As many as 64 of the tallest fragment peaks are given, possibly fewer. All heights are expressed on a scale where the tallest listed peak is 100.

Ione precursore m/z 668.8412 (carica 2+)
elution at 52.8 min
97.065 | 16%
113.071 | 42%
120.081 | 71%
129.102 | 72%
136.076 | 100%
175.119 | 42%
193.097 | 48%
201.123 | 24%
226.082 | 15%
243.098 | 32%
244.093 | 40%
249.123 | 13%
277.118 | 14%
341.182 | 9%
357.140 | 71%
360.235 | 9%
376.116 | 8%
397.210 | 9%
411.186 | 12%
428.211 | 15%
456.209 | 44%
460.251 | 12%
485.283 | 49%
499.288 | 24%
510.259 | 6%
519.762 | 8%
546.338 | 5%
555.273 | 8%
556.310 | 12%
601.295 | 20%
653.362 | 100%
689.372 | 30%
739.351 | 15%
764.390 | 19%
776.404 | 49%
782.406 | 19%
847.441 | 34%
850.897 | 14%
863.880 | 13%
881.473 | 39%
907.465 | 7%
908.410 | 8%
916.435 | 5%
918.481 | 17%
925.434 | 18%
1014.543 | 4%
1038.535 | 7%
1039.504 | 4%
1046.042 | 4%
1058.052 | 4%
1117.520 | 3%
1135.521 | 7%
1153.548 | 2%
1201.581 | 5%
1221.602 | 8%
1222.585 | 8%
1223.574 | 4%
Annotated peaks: 499.288 -> y5, 556.310 -> y6, 653.362 -> y7, 782.406 -> y8, 881.473 -> y9, 243.098 -> b2, 357.140 -> b3, 456.209 -> b4, 555.273 -> b5, 129.102 -> y1-H2O, 201.123 -> y2-NH3, 764.390 -> y8-H2O, 428.211 -> a4
Best candidate: (ac)-AENVVEPGPPSAK
Certainty: 99%
Runners-up: none
Modifications: acetylation on the N-terminus | Precursor mass error: +0.6 ppm | Share of listed intensity explained: 37% | Protein match: Histone acetyltransferase p300 (Ep300, B2RWS6) | Species: Mus musculus | Order not shown by the fragments: A1-E2, P9-K13

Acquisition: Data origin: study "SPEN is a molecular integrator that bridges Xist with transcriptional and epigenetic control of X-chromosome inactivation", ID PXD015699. This one is from Mus musculus. Conditions of this sample: material: nuclear extract; extract: GFP-trap immunoprecipitate. Proteins were proteolysed with trypsin. Acquired on Q Exactive HF-X with HCD.